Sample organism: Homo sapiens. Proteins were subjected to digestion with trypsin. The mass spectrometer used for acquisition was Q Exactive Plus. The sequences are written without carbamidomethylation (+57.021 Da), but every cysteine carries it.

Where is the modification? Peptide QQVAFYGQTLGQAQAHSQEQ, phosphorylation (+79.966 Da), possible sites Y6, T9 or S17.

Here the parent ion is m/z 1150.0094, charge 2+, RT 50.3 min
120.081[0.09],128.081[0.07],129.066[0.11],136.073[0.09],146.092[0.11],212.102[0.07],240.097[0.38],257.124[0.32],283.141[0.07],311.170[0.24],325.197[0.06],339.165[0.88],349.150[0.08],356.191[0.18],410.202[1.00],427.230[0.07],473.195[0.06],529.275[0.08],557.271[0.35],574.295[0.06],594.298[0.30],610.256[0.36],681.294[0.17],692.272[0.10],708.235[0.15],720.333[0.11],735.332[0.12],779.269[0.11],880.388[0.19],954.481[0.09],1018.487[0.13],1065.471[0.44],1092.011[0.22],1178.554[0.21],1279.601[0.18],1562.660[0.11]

Answer: S17 (QQVAFYGQTLGQAQAHS[+79.9663]QEQ). y5 at 708.235 and y6 at 779.269 can be matched with the modification on S17, but not with it on T9. Agreement with y5 at 708.235, y6 at 779.269 and y14 at 1562.660 is found for S17 but not for Y6.

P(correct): 99%
Fragment assignments: 120.081 immonium F | 129.066 y1-H2O | 136.073 immonium Y | 240.097 b2-NH3 | 257.124 b2 | 339.165 b3-NH3 | 349.150 internal YGQ | 356.191 b3 | 410.202 b4-NH3 | 427.230 b4 | 473.195 y4-H3PO4 | 557.271 b5-NH3 | 574.295 b5 | 610.256 y5-H3PO4 | 681.294 y6-H3PO4 | 708.235 y5 | 720.333 b6-NH3 | 779.269 y6 | 880.388 y8-H3PO4 | 1065.471 y10-H3PO4 | 1178.554 y11-H3PO4 | 1279.601 y12-H3PO4 | 1562.660 y14